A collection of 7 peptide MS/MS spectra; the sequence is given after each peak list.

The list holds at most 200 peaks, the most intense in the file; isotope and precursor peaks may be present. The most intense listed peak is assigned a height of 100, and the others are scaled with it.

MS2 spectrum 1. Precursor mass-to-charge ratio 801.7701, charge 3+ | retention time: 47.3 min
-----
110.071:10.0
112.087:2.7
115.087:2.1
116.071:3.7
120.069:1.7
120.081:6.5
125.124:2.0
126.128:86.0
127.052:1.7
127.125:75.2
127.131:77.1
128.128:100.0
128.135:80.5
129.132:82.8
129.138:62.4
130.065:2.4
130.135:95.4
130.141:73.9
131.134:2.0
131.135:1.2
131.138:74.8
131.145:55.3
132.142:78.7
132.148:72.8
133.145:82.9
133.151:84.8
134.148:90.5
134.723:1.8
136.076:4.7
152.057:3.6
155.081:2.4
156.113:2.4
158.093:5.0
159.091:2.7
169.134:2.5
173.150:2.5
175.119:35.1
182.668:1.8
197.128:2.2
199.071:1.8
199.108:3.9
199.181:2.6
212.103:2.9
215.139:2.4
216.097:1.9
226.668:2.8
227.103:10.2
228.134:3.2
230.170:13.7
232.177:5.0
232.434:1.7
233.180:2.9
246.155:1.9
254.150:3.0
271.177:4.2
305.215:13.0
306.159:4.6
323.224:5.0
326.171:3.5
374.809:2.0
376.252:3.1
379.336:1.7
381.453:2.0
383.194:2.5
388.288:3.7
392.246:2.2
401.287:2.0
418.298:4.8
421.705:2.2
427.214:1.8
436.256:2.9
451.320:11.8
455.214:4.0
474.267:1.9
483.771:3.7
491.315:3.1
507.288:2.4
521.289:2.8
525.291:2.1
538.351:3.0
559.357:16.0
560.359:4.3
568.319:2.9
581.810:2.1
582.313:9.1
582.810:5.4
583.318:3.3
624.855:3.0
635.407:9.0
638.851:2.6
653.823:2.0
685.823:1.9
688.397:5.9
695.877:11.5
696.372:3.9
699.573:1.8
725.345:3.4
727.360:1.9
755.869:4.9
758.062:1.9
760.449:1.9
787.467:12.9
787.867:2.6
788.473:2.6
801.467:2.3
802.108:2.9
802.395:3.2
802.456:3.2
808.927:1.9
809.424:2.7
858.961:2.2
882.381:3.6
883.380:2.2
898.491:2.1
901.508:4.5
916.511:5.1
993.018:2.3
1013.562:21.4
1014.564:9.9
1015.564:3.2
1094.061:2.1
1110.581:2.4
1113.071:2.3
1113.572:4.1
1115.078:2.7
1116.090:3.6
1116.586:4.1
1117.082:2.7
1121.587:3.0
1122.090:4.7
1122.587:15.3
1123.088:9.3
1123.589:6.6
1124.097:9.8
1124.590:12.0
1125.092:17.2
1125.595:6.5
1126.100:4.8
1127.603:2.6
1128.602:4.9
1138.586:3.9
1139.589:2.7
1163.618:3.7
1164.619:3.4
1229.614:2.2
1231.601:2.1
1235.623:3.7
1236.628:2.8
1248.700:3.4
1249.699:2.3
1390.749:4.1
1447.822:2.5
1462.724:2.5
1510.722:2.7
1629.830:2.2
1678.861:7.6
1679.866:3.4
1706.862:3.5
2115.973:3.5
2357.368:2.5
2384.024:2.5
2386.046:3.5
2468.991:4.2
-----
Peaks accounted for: y1 +R (175.12); y3 +LI (401.29); y5 +GT (559.36); y6 +E (688.40); y7 +V (787.47); y8 +E (916.51); y9 +P (1013.56); y9++ (507.29); y10 +N (1127.60); y15 (1629.83); b1 +[+304.2071]-A (376.25); b3++ +IR (323.22); b7++ (525.29); b8 +N (1163.62); b8++ (582.31); b9++ +L (638.85); b10 +N (1390.75); b10++ (695.88); b12++ +PE (808.93); y1-NH3 (158.09); y2-NH3 (271.18); y8-H2O (898.49); y10-NH3 (1110.58); b6-NH3 (901.51); b16-H2O++ (993.02); internal PEV (326.17); internal PEVE (455.21); imm(R-NH3) (112.09); tag ion (305.22); reporter ion (126.13); reporter ion (127.13); reporter ion (127.13); reporter ion (128.13); reporter ion (128.14); reporter ion (129.13); reporter ion (129.14); reporter ion (130.14); reporter ion (130.14); reporter ion (131.13); reporter ion (131.14); reporter ion (131.14); reporter ion (131.15); reporter ion (132.14); reporter ion (132.15); reporter ion (133.15); reporter ion (133.15); reporter ion (134.15); y5 13C (560.36); b8++ 13C (582.81); y7 13C (788.47); b12++ 13C (809.42); y9 13C (1014.56); y9 13C2 (1015.56); b8 13C (1164.62)
Best hit: [+304.2071]-AIRESGMNLNPEVEGTLIR
Probability correct: 99%

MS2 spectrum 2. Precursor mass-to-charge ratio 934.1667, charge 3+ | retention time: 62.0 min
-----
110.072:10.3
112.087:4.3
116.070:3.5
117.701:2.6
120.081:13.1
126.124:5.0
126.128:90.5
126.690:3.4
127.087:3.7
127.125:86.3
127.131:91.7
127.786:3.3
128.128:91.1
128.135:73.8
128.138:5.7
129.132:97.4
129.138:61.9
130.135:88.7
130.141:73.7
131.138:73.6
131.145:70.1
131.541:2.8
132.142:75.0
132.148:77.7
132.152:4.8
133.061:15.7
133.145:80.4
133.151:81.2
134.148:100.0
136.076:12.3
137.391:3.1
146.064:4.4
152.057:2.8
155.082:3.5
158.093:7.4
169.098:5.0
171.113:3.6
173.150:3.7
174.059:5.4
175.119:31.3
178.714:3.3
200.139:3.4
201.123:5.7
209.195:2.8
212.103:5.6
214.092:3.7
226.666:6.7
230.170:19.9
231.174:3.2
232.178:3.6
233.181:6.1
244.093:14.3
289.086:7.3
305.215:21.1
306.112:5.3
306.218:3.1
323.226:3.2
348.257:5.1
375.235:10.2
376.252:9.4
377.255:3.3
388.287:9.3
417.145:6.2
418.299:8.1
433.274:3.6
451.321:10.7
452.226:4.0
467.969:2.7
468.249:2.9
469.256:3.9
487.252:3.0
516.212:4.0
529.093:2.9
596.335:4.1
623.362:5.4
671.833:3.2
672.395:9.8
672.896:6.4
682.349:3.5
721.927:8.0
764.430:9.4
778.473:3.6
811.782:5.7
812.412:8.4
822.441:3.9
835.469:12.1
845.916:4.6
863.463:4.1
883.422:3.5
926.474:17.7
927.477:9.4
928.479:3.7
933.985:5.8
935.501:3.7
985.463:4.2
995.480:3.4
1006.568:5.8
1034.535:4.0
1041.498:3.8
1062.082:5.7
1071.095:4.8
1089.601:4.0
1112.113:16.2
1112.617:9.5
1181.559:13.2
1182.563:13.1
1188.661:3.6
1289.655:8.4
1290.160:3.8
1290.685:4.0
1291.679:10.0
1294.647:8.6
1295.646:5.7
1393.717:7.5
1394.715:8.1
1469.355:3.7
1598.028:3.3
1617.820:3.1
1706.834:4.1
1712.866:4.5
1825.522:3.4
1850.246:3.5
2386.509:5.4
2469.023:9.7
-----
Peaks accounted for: y1 +R (175.12); y3 +FF (469.26); y8 (926.47); y9 +D (1041.50); b1 +[+304.2071]-A (376.25); b2 +G (433.27); b3 +Y (596.34); b5 +TD (812.41); b7++ +K[+304.2071]V (672.40); b8++ +V (721.93); b9++ +I (778.47); y1-NH3 (158.09); y3-NH3 (452.23); y11-CH4SO (1181.56); y12-CH4SO (1294.65); y13-CH4SO (1393.72); a1 (348.26); imm(R-NH3) (112.09); imm(F) (120.08); imm(Y) (136.08); tag ion (305.22); reporter ion (126.12); reporter ion (126.13); reporter ion (127.13); reporter ion (127.13); reporter ion (128.13); reporter ion (128.14); reporter ion (128.14); reporter ion (129.13); reporter ion (129.14); reporter ion (130.14); reporter ion (130.14); reporter ion (131.14); reporter ion (131.15); reporter ion (132.14); reporter ion (132.15); reporter ion (132.15); reporter ion (133.15); reporter ion (133.15); reporter ion (134.15); tag ion 13C (306.22); b1 13C (377.26); b7++ 13C (672.90); y8 13C (927.48); y8 13C2 (928.48); y11-CH4SO 13C (1182.56); y12-CH4SO 13C (1295.65); y13-CH4SO 13C (1394.72)
Best hit: [+304.2071]-AGYTDK[+304.2071]VVIGM[+15.9949]DVAASEFFR
Probability correct: 99%

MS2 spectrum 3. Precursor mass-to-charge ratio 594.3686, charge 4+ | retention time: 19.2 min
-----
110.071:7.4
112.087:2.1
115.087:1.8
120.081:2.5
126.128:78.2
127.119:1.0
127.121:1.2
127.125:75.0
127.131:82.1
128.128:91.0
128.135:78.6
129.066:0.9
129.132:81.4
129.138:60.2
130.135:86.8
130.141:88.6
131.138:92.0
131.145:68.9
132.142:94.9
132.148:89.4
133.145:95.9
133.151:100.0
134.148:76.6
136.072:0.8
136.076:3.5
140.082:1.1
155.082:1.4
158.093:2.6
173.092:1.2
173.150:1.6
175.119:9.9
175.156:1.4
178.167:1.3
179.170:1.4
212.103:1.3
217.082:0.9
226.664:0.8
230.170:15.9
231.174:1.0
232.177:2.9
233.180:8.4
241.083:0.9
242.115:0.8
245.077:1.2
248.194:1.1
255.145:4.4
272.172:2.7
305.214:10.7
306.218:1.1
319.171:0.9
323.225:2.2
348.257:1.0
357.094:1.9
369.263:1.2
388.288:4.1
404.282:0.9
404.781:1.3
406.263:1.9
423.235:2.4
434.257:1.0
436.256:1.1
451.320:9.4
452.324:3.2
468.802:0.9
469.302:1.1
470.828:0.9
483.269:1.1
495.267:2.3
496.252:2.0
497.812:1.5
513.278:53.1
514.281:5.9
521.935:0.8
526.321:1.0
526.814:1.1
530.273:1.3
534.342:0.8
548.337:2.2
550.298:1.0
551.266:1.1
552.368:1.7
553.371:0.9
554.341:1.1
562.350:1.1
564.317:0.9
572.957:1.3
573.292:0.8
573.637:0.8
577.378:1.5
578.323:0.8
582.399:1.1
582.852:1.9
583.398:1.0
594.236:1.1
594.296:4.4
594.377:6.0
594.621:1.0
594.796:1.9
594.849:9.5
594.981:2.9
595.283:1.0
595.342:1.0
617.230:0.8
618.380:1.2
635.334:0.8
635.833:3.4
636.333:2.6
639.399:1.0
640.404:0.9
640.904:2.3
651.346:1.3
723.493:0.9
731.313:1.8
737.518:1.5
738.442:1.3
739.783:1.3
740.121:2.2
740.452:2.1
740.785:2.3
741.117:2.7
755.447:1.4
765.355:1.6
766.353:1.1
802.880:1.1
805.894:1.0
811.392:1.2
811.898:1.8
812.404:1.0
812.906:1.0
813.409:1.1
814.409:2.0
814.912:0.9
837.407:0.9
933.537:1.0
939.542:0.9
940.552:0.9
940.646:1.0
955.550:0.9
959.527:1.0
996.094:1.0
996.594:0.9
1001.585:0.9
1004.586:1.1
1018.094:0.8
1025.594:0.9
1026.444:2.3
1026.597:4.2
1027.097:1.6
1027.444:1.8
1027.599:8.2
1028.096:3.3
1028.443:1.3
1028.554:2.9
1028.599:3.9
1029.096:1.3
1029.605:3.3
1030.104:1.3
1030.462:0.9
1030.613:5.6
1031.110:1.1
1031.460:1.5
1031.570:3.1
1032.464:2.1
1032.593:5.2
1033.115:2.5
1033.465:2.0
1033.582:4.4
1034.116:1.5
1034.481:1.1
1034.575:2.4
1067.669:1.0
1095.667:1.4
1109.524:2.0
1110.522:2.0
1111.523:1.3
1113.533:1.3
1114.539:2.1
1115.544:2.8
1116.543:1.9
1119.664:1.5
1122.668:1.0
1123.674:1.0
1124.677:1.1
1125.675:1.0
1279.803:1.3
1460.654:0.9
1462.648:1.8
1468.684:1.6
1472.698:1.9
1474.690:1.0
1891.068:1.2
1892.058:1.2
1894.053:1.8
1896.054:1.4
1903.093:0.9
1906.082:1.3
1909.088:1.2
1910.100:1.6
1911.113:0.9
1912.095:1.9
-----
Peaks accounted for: y1 +K[+304.2071] (451.32); y3 +GK[+304.2071] (940.65); y3++ (470.83); y6 +PNQ (1279.80); b1 +[+304.2071]-K[+304.2071] (737.52); b1++ (369.26); b2++ +A (404.78); b3++ +E (469.30); b4++ +G (497.81); b5 +T (1095.67); b5++ (548.34); a5 (1067.67); tag ion (305.21); reporter ion (126.13); reporter ion (127.12); reporter ion (127.12); reporter ion (127.13); reporter ion (127.13); reporter ion (128.13); reporter ion (128.14); reporter ion (129.13); reporter ion (129.14); reporter ion (130.14); reporter ion (130.14); reporter ion (131.14); reporter ion (131.15); reporter ion (132.14); reporter ion (132.15); reporter ion (133.15); reporter ion (133.15); reporter ion (134.15); tag ion 13C (306.22); y1 13C (452.32)
Best hit: [+304.2071]-K[+304.2071]AEGTPNQGK[+304.2071]K[+304.2071]
Probability correct: 90%

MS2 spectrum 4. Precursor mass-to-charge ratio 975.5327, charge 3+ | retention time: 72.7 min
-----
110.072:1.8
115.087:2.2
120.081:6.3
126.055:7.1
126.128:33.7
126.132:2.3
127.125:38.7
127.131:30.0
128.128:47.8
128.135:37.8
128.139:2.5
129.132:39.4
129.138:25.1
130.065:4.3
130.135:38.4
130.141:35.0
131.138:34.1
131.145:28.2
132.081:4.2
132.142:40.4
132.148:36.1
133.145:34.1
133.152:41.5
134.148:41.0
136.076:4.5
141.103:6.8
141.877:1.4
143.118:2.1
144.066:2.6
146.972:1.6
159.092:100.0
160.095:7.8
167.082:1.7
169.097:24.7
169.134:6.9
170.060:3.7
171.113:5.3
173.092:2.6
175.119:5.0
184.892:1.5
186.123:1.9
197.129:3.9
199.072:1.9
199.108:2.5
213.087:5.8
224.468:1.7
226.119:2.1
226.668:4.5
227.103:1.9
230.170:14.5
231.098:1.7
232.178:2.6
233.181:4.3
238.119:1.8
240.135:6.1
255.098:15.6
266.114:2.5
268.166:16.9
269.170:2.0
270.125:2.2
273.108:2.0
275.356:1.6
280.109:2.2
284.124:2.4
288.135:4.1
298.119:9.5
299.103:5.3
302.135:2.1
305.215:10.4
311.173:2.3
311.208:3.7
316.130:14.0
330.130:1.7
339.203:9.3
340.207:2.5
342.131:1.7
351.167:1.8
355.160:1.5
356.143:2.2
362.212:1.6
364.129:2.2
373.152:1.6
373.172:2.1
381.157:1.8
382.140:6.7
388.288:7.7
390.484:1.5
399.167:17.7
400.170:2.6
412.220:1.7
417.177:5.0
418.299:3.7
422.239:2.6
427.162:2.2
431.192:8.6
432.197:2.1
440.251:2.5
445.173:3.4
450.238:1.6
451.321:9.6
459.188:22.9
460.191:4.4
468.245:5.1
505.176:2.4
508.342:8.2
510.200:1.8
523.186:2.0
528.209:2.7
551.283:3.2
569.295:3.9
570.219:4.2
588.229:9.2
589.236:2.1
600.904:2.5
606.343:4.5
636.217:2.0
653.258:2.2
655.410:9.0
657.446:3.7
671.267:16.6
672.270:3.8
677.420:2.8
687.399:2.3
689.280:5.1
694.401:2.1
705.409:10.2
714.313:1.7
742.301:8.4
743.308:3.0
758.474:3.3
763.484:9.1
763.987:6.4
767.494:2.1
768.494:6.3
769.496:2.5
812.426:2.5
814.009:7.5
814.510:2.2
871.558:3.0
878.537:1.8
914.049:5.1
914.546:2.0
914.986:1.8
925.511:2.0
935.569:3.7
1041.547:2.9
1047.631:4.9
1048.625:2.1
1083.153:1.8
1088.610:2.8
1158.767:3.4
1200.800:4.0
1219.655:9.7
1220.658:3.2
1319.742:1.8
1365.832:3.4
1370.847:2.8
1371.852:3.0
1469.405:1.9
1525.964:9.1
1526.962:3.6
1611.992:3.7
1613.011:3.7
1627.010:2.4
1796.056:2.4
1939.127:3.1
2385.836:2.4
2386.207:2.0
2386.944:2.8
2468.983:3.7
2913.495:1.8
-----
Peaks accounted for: y1 +K[+304.2071] (451.32); y2 +G (508.34); y3 +F (655.41); y4 +L (768.49); y5 +K[+304.2071] (1200.80); y5++ (600.90); y6++ +I (657.45); y8 +PD (1525.96); y8++ (763.48); y9 +T (1627.01); y9++ (814.01); y10++ +E (878.54); y11++ +A (914.05); y14++ +PAV (1047.63); y15++ +A (1083.15); b1 +[+42.0106]-T (144.07); b2 +E (273.11); b3 +W (459.19); b4 +E (588.23); b5 +T (689.28); b2-H2O (255.10); b4-H2O (570.22); b5-H2O (671.27); b6-H2O (742.30); a3 (431.19); internal AP-CO (141.10); internal AV-CO (143.12); internal AP (169.10); internal AV (171.11); internal TA (173.09); internal TP (199.11); internal PD (213.09); internal ET (231.10); internal AAP (240.14); internal PAV (268.17); internal ETA-H2O (284.12); internal EW-CO (288.14); internal EW-H2O (298.12); internal ETA (302.14); internal AAPA (311.17); internal EW (316.13); internal APAV (339.20); internal ETAA (373.17); internal WET-H2O (399.17); internal WET (417.18); internal EWE-H2O (427.16); internal EWE (445.17); internal PAVAE (468.25); internal PAVAET (569.30); internal PDIK[+304.2071] (758.47); internal PDIK[+304.2071]L (871.56); imm(F) (120.08); imm(W) (159.09); tag ion (305.22); reporter ion (126.13); reporter ion (126.13); reporter ion (127.13); reporter ion (127.13); reporter ion (128.13); reporter ion (128.14); reporter ion (128.14); reporter ion (129.13); reporter ion (129.14); reporter ion (130.14); reporter ion (130.14); reporter ion (131.14); reporter ion (131.15); reporter ion (132.14); reporter ion (132.15); reporter ion (133.15); reporter ion (133.15); reporter ion (134.15); imm(W) 13C (160.10); internal PAV 13C (269.17); internal APAV 13C (340.21); internal WET-H2O 13C (400.17); a3 13C (432.20); b3 13C (460.19); b4 13C (589.24); b5-H2O 13C (672.27); b6-H2O 13C (743.31); y8++ 13C (763.99); y4 13C (769.50); y9++ 13C (814.51); y11++ 13C (914.55); y8 13C (1526.96)
Best hit: [+42.0106]-TEWETAAPAVAETPDIK[+304.2071]LFGK[+304.2071]
Probability correct: 99%

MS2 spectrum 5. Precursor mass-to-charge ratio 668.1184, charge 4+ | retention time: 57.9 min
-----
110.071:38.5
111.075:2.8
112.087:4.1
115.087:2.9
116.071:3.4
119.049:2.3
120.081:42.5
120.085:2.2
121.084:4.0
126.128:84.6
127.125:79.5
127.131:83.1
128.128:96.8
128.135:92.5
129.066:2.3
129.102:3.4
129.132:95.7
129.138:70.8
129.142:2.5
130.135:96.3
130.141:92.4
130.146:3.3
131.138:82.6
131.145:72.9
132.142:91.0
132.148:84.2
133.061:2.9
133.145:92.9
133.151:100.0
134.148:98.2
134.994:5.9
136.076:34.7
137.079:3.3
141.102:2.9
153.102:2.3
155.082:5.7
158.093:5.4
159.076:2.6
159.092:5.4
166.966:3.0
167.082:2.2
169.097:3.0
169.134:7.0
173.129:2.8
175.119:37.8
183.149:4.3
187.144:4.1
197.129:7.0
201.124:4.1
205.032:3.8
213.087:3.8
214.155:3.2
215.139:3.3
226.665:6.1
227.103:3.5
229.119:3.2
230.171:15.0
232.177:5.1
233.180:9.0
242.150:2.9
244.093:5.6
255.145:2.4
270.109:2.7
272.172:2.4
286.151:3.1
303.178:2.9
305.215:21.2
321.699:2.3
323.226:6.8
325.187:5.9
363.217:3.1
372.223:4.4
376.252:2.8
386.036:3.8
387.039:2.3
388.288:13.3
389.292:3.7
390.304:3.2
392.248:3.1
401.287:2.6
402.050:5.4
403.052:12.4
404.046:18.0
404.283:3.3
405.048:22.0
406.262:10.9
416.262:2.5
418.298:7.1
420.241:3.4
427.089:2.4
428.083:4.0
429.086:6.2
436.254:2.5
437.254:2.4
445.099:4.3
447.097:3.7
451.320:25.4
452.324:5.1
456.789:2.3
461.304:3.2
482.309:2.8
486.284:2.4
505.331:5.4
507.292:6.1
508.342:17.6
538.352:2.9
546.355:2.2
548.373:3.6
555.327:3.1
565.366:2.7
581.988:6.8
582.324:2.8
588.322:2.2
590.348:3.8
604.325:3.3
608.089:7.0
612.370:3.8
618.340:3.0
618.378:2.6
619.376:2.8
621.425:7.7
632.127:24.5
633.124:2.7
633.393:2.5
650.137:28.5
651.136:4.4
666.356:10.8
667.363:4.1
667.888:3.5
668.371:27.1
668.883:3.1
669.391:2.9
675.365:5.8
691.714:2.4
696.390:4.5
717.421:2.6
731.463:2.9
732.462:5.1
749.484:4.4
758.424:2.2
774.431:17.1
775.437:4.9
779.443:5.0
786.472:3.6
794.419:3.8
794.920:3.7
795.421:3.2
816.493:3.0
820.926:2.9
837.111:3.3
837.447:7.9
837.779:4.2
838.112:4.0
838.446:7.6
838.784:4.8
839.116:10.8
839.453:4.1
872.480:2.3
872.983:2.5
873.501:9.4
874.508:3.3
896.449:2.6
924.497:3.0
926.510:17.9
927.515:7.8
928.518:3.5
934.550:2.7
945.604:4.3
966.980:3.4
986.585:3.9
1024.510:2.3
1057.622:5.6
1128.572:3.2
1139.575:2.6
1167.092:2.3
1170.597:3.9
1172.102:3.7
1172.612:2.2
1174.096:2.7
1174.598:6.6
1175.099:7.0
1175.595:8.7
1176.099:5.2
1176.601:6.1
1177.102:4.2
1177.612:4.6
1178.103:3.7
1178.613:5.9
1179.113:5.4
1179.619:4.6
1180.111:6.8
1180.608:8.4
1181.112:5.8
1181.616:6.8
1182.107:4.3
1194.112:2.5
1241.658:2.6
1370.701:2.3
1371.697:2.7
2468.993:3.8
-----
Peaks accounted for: y1 +R (175.12); y2 +Q (303.18); y3 +L (416.26); y5 +SY (666.36); y6 +I (779.44); y7 +F (926.51); y9 +SD (1128.57); y10 +L (1241.66); y11 +E (1370.70); y14++ +GGR (820.93); y16++ +YE (966.98); b10++ (872.48); b10+++ (581.99); y1-NH3 (158.09); y2-NH3 (286.15); y8-NH3 (1024.51); internal EGG (244.09); imm(R-NH3) (112.09); imm(F) (120.08); imm(Y) (136.08); tag ion (305.22); reporter ion (126.13); reporter ion (127.13); reporter ion (127.13); reporter ion (128.13); reporter ion (128.14); reporter ion (129.13); reporter ion (129.14); reporter ion (129.14); reporter ion (130.14); reporter ion (130.14); reporter ion (130.15); reporter ion (131.14); reporter ion (131.15); reporter ion (132.14); reporter ion (132.15); reporter ion (133.15); reporter ion (133.15); reporter ion (134.15); imm(F) 13C (121.08); imm(Y) 13C (137.08); b10+++ 13C (582.32); y5 13C (667.36); b10++ 13C (872.98); y7 13C (927.52); y7 13C2 (928.52); y11 13C (1371.70)
Best hit: [+304.2071]-K[+304.2071]YEGGRELSDFISYLQR
Probability correct: 99%

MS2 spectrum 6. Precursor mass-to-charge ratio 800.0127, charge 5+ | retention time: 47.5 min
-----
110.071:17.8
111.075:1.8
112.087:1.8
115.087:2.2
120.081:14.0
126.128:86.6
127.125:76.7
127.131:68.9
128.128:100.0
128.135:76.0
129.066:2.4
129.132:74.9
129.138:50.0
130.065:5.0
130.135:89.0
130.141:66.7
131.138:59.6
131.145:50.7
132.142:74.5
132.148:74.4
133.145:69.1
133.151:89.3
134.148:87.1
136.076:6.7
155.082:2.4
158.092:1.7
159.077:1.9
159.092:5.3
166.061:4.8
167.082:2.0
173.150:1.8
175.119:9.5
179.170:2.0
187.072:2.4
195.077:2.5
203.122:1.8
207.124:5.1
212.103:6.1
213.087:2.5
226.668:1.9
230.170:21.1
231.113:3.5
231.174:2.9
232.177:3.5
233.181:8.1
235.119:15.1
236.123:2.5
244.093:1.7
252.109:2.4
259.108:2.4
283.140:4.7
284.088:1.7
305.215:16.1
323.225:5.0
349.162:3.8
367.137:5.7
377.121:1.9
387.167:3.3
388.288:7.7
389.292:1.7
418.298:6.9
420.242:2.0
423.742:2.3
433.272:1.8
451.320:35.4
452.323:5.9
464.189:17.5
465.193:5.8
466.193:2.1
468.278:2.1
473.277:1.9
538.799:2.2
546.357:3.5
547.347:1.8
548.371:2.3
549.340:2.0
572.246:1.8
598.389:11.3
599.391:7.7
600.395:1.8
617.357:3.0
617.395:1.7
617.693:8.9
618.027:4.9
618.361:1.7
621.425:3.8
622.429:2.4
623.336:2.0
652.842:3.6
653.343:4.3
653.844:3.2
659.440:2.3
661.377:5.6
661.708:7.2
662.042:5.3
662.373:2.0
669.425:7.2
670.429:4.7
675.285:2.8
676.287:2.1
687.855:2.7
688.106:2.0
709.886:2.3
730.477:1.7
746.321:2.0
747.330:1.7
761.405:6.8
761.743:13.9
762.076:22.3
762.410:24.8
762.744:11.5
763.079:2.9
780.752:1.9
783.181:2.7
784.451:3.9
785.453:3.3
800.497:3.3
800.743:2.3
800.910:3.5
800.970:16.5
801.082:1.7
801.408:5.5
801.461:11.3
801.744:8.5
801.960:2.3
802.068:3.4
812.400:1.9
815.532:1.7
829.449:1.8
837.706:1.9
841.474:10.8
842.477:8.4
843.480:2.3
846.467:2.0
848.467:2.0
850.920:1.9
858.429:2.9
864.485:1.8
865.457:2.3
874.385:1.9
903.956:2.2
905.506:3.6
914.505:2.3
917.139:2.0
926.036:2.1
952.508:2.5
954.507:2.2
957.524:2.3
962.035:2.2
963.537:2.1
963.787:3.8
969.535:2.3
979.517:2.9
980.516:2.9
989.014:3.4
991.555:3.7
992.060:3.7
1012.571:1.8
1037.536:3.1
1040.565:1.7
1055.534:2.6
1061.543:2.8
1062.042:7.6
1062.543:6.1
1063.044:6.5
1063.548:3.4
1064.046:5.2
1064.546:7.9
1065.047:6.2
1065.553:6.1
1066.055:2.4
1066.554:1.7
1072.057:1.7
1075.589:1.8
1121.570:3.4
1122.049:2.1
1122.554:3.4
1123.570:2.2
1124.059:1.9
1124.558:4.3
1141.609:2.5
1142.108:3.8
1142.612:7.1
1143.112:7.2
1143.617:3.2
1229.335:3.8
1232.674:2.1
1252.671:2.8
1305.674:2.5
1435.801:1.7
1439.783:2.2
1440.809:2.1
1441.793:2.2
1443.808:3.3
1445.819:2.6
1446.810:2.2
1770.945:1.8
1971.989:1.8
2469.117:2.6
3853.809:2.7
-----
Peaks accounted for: y1 +K[+304.2071] (451.32); y2 +F (598.39); y3 +A (669.43); y4 +D (784.45); y5 +G (841.47); y6 +Q (969.54); y7 +A (1040.57); b4++ (423.74); b5++ +V (473.28); b8++ +ETE (652.84); b10+++ +LK[+304.2071] (617.36); b13++ +MWD (1141.61); b13+++ (761.41); y6-NH3 (952.51); b4-NH3 (829.45); b12-NH3++ (1075.59); internal GDA (244.09); internal PNA (283.14); internal PHN (349.16); internal HND (367.14); internal DPHN (464.19); internal PHNDPN (675.29); internal K[+304.2071]MWD (865.46); imm(H) (110.07); imm(R-NH3) (112.09); imm(F) (120.08); imm(W) (159.09); tag ion (305.22); reporter ion (126.13); reporter ion (127.13); reporter ion (127.13); reporter ion (128.13); reporter ion (128.14); reporter ion (129.13); reporter ion (129.14); reporter ion (130.14); reporter ion (130.14); reporter ion (131.14); reporter ion (131.15); reporter ion (132.14); reporter ion (132.15); reporter ion (133.15); reporter ion (133.15); reporter ion (134.15); imm(H) 13C (111.08); y1 13C (452.32); internal DPHN 13C (465.19); internal DPHN 13C2 (466.19); y2 13C (599.39); y2 13C2 (600.40); b8++ 13C (653.34); b8++ 13C2 (653.84); y3 13C (670.43); internal PHNDPN 13C (676.29); b13+++ 13C (761.74); b13+++ 13C2 (762.08); b13+++ 13C3 (762.41); y4 13C (785.45); y5 13C (842.48); y5 13C2 (843.48); b13++ 13C (1142.11); b13++ 13C2 (1142.61); b13++ 13C3 (1143.11)
Best hit: [+304.2071]-RQQEVETELK[+304.2071]MWDPHNDPNAQGDAFK[+304.2071]
Probability correct: 90%

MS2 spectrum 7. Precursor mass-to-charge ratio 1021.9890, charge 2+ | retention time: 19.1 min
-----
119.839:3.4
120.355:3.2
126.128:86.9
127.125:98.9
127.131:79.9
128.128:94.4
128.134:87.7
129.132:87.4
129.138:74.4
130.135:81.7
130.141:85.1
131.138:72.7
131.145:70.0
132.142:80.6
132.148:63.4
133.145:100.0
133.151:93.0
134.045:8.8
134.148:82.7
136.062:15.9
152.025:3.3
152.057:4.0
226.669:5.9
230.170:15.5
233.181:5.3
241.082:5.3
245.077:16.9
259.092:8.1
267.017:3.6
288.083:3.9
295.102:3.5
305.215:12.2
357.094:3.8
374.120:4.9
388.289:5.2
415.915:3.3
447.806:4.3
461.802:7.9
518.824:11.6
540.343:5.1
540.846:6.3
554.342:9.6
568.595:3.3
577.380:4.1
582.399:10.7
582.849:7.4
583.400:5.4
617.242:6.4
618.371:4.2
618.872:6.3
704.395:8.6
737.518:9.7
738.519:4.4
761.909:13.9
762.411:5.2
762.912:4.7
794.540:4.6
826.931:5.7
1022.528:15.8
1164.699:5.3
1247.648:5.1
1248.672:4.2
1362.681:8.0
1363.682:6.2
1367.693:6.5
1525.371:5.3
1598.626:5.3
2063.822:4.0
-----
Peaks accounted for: b1 +[+304.2071]-K[+304.2071] (737.52); b2 +G (794.54); b7 (1164.70); b7++ (582.85); b8++ +A (618.37); b10++ +GD (704.40); b11++ +D (761.91); y2-H2O (245.08); y3-H2O (374.12); internal GDD (288.08); tag ion (305.22); reporter ion (126.13); reporter ion (127.13); reporter ion (127.13); reporter ion (128.13); reporter ion (128.13); reporter ion (129.13); reporter ion (129.14); reporter ion (130.14); reporter ion (130.14); reporter ion (131.14); reporter ion (131.15); reporter ion (132.14); reporter ion (132.15); reporter ion (133.15); reporter ion (133.15); reporter ion (134.15); b8++ 13C (618.87); b1 13C (738.52); b11++ 13C (762.41); b11++ 13C2 (762.91)
Best hit: [+304.2071]-K[+304.2071]GQGGAGAGDDEEED
Probability correct: 90%

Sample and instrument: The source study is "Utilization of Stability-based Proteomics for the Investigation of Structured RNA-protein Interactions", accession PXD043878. The sample originates from Homo sapiens. The sample: strain: LNCaP; material: nuclear lysate. Digestion enzyme: trypsin. Note that the data were acquired on Orbitrap Exploris 480 with HCD fragmentation.